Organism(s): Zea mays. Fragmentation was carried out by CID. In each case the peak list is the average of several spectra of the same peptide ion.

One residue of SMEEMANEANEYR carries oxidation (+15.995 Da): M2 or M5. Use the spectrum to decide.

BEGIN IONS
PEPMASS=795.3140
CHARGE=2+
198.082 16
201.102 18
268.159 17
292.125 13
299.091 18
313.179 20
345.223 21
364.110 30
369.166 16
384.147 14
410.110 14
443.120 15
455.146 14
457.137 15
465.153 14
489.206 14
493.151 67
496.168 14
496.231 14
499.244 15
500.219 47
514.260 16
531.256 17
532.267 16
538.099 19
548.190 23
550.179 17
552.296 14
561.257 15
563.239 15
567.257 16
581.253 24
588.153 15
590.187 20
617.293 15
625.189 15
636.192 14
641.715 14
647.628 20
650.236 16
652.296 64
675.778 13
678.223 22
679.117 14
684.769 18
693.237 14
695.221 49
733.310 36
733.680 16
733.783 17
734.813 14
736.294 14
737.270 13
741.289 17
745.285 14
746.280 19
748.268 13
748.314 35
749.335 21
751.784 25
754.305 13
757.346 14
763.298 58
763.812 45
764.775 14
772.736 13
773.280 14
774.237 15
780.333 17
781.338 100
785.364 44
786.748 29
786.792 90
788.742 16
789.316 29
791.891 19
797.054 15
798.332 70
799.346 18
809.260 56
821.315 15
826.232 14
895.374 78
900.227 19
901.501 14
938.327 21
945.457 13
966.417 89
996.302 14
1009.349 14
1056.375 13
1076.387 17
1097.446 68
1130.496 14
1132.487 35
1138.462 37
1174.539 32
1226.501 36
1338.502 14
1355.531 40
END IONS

Modification site M2, peptide SM[+15.9949]EEMANEANEYR. Putting the modification on M2 matches b(4)+ at 493.151, y(9)+ at 1097.446 and y(11)+ at 1355.531; putting it on M5 does not.

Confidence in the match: high, 99%
Matched peaks:
m/z 364.110: b(3)+
m/z 465.153: a(4)+
m/z 493.151: b(4)+
m/z 563.239: y(4)-H2O+
m/z 581.253: y(4)+
m/z 652.296: y(5)+
m/z 695.221: b(6)+
m/z 751.784: y(12)++
m/z 763.298: y(6)-H2O+
m/z 781.338: y(6)+
m/z 786.792: precursor-NH3++
m/z 809.260: b(7)+
m/z 895.374: y(7)+
m/z 938.327: b(8)+
m/z 966.417: y(8)+
m/z 1009.349: b(9)+
m/z 1097.446: y(9)+
m/z 1226.501: y(10)+
m/z 1338.502: y(11)-NH3+
m/z 1355.531: y(11)+